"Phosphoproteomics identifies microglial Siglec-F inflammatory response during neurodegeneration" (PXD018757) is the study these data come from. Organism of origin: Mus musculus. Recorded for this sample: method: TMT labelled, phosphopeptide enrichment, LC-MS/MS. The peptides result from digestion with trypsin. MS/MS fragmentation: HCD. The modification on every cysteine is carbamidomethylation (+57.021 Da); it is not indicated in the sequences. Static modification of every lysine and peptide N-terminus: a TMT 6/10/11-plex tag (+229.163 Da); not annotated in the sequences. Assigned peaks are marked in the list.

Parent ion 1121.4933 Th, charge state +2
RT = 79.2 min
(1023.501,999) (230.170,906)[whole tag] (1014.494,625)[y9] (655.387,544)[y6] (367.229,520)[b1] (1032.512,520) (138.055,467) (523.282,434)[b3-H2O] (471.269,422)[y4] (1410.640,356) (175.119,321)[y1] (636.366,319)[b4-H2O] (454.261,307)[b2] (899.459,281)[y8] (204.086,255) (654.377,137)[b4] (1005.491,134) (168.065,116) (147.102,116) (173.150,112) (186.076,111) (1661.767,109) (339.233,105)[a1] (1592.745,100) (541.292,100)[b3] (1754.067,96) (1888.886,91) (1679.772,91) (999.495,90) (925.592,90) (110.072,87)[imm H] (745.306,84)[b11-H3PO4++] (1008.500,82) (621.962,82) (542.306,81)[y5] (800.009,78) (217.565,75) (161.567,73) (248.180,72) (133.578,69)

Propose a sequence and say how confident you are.
* HSSLPT(ph)ES(ph)DEDIAPAQR 0.90
* HSS(ph)LPTES(ph)DEDIAPAQR 0.05
These differ only in where the modification sits.

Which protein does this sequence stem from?
AP-3 complex subunit delta-1 (Ap3d1, O54774), residues 753 to 769.

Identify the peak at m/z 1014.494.
The peak at m/z 1014.494 belongs to y9, i.e. the last 9 residues (DEDIAPAQR), charge 1+.

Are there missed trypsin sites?
No site was missed.